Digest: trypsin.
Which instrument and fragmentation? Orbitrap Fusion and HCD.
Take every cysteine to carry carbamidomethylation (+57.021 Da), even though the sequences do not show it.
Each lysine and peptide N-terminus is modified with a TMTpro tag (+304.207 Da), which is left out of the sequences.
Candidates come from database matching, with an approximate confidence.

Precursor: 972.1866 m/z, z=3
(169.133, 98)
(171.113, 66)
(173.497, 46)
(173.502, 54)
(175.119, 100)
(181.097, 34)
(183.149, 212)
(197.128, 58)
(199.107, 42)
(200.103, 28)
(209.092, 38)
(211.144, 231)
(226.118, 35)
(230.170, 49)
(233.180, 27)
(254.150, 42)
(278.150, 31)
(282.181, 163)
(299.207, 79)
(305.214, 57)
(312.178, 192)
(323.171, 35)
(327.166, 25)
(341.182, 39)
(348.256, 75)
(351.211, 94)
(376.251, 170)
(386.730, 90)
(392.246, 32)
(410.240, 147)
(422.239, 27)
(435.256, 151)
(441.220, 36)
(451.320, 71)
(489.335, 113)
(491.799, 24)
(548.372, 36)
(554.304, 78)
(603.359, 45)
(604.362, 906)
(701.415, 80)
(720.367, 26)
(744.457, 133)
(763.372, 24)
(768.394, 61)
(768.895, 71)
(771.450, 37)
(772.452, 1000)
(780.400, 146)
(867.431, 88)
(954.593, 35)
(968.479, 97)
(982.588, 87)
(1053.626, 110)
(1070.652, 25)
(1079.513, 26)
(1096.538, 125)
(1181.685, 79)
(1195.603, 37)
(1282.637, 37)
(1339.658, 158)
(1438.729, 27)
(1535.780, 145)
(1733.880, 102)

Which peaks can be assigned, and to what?
mz,ion
772.452,b5
604.362,b3
211.144,int(PL)
183.149,int(PL-CO)
312.178,y2
376.251,b1
282.181,int(APL)
1339.658,y12
410.240,int(PLAQ)
780.400,y6
1535.780,y14
744.457,a5
1096.538,y9
489.335,b2
1053.626,b8
1733.880,y16
175.119,y1
169.133,int(PV-CO)
968.479,y8
867.431,y7
982.588,b7
701.415,b4
1181.685,b9
554.304,y4
348.256,a1
768.895,y14++ isotope
171.113,int(PT-CO)
768.394,y14++
197.128,int(PV)
305.214,cleaved tag
199.107,int(PT)
254.150,int(PVG)
341.182,int(PVGS)
1282.637,y11
1195.603,y10
441.220,y3
226.118,int(QP)
954.593,a7
181.097,int(PT-H2O)
200.103,int(AQ)
1438.729,y13
1079.513,y9-NH3
327.166,int(QPT)
763.372,y6-NH3

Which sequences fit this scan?
ALDPAPLAQPTPVGSVQTSPELEHR (0.99)

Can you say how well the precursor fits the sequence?
The expected m/z is 972.1913, making the error -4.8 ppm.

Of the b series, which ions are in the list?
b1, b2, b3, b4, b5, b7, b8 and b9.

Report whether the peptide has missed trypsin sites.
No missed cleavages.